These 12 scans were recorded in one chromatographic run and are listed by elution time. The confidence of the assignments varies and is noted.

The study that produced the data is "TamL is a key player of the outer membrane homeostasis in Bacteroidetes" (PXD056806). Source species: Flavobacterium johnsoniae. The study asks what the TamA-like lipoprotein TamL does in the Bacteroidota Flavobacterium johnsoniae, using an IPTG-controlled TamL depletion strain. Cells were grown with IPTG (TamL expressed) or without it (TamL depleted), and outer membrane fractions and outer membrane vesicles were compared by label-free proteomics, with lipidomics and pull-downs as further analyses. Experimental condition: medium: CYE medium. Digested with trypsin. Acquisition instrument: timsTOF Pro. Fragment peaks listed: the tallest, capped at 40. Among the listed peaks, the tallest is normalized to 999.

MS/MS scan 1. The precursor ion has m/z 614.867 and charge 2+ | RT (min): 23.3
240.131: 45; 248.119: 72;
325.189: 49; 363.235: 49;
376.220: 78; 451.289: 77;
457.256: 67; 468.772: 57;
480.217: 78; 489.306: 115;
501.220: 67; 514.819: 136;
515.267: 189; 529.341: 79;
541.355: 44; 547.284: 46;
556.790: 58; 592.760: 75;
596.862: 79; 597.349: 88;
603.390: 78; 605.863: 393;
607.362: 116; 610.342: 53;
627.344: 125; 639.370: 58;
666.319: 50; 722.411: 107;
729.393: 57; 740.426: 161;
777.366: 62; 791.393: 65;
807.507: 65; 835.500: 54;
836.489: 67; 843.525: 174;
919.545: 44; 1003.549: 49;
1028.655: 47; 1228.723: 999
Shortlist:
1. VHRSFIIQTK [90%]
Matched intensity: 48% | Bond coverage: 4 of 9 | Source protein: Two component transcriptional regulator, LytTR family (SAMN05444388_101156, A0A1M5FXJ0) | Neutral mass: 1227.719 Da
Identified fragments:
376.220: y3
489.306: y4
605.863: prec-H2O^2
627.344: b5
722.411: b6-H2O
740.426: b6
835.500: b7-H2O
836.489: y7
1228.723: prec

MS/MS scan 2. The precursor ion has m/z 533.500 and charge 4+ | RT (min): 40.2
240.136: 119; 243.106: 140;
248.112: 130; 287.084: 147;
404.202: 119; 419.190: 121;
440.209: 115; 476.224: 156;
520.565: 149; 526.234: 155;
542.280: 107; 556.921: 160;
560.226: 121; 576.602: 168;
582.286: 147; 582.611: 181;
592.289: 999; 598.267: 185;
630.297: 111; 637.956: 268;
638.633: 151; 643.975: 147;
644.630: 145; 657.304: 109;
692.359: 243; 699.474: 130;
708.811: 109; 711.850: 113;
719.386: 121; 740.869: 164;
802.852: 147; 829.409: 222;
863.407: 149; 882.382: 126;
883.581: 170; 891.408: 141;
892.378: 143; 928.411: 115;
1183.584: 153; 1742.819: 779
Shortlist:
1. MAWGNMEKPEQHVGPEYK [90%]
Matched intensity: 38% | Bond coverage: 5 of 17 | Source protein: CarboxypepD_reg-like domain-containing protein (SAMN05444388_11198, A0A1M5TEN5) | Neutral mass: 2129.971 Da
Identified fragments:
560.226: b5
592.289: y10^2
692.359: y6
711.850: y12-H2O^2
829.409: y7
863.407: y15-NH3^2
1183.584: y10
1742.819: y15

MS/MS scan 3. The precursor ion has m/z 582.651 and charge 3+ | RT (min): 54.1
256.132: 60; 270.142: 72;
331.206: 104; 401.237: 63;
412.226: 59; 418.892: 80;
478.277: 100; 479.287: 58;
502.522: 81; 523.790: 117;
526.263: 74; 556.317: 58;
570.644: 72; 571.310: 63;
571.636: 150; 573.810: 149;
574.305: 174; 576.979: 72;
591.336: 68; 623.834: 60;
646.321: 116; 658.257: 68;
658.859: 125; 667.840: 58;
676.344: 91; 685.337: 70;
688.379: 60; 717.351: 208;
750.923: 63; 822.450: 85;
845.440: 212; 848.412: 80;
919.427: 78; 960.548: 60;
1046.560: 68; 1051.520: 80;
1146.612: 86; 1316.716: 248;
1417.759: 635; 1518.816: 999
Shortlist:
1. NLTTAVTSIKADELNR [90%]
Matched intensity: 57% | Bond coverage: 7 of 15 | Source protein: SusC-like TonB-dependent receptor (Fjoh_3127, A5FF77) | Neutral mass: 1744.931 Da
Identified fragments:
401.237: int. VTSI
412.226: b4-H2O
573.810: y10^2
576.979: prec-NH3^3
646.321: y5
658.859: y12^2
717.351: y6
845.440: y7
1146.612: y10
1316.716: y12
1417.759: y13
1518.816: y14

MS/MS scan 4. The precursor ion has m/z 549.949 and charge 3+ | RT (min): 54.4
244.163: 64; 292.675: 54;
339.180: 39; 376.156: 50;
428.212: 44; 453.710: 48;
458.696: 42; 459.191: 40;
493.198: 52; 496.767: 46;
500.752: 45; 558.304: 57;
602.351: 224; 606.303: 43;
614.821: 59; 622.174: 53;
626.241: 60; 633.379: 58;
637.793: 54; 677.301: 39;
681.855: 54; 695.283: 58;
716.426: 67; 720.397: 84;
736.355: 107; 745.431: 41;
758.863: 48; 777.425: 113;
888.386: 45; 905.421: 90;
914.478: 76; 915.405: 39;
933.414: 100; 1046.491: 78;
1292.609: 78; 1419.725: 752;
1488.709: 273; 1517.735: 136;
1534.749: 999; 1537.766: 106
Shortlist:
1. IDGNDRDFLGTSLPK [90%]
Matched intensity: 55% | Bond coverage: 6 of 14 | Source protein: TonB-linked outer membrane protein, SusC/RagA family (SAMN05444388_101374, A0A1M5GE35) | Neutral mass: 1646.825 Da
Identified fragments:
244.163: y2
292.675: y6-H2O^2
458.696: b8-NH3^2
602.351: y6
681.855: y12^2
933.414: b8
1046.491: b9
1419.725: y13
1517.735: y14-NH3
1534.749: y14

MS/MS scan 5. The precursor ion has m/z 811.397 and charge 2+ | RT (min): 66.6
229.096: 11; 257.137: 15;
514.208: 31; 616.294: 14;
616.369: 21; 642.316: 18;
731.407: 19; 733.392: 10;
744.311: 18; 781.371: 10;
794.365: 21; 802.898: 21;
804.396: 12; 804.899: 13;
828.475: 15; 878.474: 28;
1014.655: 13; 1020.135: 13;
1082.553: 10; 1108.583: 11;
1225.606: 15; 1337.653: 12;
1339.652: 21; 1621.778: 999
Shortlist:
1. HFNDMVFDTVIQR [90%]
Matched intensity: 83% | Bond coverage: 4 of 12 | Neutral mass: 1620.779 Da
Identified fragments:
257.137: a2
514.208: b4
731.407: y6
744.311: b6
878.474: y7
1108.583: y9
1337.653: y11
1621.778: prec

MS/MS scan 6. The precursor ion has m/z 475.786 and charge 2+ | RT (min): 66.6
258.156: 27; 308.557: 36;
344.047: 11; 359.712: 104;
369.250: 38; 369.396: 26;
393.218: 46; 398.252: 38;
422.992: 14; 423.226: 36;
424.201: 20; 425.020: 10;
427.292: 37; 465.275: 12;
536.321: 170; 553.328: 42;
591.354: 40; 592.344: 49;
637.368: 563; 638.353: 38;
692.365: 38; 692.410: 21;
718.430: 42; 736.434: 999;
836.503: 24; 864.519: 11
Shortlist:
1. TLVTLFTR [90%]
Matched intensity: 78% | Bond coverage: 3 of 7 | Neutral mass: 949.557 Da
Identified fragments:
258.156: y2-H2O
359.712: y6-H2O^2
427.292: int. LVTL
536.321: y4
637.368: y5
718.430: y6-H2O
736.434: y6

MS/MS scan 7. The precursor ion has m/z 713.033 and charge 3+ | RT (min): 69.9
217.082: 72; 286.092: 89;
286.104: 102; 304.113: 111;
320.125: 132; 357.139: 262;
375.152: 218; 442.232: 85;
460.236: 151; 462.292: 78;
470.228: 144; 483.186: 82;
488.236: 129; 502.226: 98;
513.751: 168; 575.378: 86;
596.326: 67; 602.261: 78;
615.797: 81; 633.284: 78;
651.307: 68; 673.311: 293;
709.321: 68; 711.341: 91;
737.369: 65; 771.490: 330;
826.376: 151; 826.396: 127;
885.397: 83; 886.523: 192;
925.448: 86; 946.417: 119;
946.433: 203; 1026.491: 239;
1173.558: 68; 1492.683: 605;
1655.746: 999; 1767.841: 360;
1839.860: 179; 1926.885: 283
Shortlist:
1. KDMQTNLDFGTDPVITTLK [90%]
Matched intensity: 14% | Bond coverage: 5 of 18 | Source protein: TonB-dependent receptor (SAMN05444388_10613, A0A1M5PR17) | Neutral mass: 2136.077 Da
Identified fragments:
462.292: y4
575.378: y5
596.326: y11^2
771.490: y7
886.523: y8
946.433: b8

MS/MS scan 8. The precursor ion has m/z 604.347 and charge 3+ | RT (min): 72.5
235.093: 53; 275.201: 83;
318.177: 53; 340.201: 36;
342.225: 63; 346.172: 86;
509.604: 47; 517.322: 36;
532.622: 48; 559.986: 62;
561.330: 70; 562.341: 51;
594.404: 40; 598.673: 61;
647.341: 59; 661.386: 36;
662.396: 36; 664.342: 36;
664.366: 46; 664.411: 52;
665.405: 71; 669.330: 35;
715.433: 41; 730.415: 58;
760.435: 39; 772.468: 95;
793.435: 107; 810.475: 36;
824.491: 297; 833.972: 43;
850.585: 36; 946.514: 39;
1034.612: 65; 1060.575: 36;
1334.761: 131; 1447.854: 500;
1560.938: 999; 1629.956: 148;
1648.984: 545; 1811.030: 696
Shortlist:
1. YSLLNVSLKEFELKK [99%]
Matched intensity: 66% | Bond coverage: 8 of 14 | Source protein: Cobalt-zinc-cadmium resistance protein CzcA (SAMN05444388_1253, A0A1M6Y2J2) | Neutral mass: 1810.019 Da
Identified fragments:
346.172: b3-H2O
561.330: y9^2
598.673: prec-NH3^3
664.411: y5
715.433: y12-H2O^2
772.468: y13-NH3^2
793.435: y6
824.491: y14^2
1034.612: y8
1334.761: y11
1447.854: y12
1560.938: y13
1629.956: y14-H2O
1811.030: prec

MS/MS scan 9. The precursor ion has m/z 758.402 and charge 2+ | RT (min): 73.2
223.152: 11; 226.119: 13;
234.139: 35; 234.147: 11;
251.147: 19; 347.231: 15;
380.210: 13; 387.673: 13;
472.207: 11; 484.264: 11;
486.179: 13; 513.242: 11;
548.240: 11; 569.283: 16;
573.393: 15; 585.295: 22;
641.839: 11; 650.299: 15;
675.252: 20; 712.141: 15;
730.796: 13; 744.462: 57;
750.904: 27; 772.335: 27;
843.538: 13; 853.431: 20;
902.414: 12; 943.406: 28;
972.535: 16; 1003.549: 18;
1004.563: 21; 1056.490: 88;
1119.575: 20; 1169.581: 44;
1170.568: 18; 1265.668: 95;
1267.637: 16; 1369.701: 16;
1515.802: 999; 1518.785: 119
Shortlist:
1. HLFDC[Carbamidomethyl]VGNLLISK [99%]
Matched intensity: 77% | Bond coverage: 9 of 12 | Neutral mass: 1514.789 Da
Identified fragments:
223.152: a2
234.147: y2
251.147: b2
347.231: y3
380.210: b3-H2O
472.207: b8^2
513.242: b4
573.393: y5
585.295: b10^2
641.839: b11^2
744.462: y7
772.335: b6
843.538: y8
943.406: b8
1003.549: y9
1056.490: b9
1169.581: b10
1265.668: y11
1369.701: b12
1515.802: prec

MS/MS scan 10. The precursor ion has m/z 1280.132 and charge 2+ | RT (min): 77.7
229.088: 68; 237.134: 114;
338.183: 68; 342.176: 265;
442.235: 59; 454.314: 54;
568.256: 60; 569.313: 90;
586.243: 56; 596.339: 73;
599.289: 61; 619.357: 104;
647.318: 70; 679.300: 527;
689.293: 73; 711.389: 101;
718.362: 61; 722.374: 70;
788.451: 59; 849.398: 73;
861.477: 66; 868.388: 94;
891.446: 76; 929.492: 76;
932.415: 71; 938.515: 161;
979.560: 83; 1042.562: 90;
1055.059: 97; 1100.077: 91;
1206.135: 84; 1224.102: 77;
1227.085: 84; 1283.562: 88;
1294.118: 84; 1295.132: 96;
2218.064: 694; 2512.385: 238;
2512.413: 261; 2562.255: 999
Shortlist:
1. NNIPTGLQVGVYNLSYFPDEYR [60%]
2. none of these [40%]
Neutral mass: 2558.249 Da
Identified fragments:
338.183: y2
342.176: b3
596.339: int. PTGLQV
679.300: y5
2218.064: y19

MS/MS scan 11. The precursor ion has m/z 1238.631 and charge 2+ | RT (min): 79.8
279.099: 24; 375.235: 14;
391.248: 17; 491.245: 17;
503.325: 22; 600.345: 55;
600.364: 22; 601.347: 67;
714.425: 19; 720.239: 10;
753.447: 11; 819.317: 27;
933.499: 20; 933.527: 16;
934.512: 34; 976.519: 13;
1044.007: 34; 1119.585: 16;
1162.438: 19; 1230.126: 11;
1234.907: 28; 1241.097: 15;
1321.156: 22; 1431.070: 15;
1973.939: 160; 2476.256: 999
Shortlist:
1. LYLIPTTMGESDPMDVLPQTVR [90%]
Matched intensity: 21% | Bond coverage: 8 of 21 | Neutral mass: 2475.247 Da
Identified fragments:
375.235: y3
503.325: b4
600.345: y5
600.364: b5
933.499: b8
1044.007: y19^2
1119.585: b10
1230.126: prec-NH3^2
1973.939: b18

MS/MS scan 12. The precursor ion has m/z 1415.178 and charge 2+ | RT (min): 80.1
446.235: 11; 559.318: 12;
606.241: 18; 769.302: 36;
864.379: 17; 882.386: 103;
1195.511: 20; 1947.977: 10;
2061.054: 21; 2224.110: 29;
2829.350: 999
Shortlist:
1. EDDFVYLPTDPLASTSYENILGGNAK [60%]
2. none of these [40%]
Neutral mass: 2828.341 Da
Identified fragments:
446.235: y5
559.318: y6
606.241: b5
769.302: b6
864.379: b7-H2O
882.386: b7
1195.511: b10
1947.977: y19
2061.054: y20
2224.110: y21
2829.350: prec